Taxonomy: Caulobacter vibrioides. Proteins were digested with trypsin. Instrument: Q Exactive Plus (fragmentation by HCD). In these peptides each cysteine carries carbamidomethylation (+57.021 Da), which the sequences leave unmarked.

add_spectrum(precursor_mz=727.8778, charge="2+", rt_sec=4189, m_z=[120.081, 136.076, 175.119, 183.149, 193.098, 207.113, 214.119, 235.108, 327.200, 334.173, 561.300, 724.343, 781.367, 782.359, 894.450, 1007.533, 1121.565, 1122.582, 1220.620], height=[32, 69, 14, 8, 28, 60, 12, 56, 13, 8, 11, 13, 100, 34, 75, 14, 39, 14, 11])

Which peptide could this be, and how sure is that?
AYVNLLGAFMAER
Confidence: firm

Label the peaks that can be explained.
imm. F 120.08 | imm. Y 136.08 | y1 175.12 | a2 207.11 | int VN 214.12 | b2 235.11 | int VNL 327.20 | b3 334.17 | b5 561.30 | y6 724.34 | y7 781.37 | y8 894.45 | y9 1007.53 | y10 1121.57

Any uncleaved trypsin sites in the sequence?
No site was missed.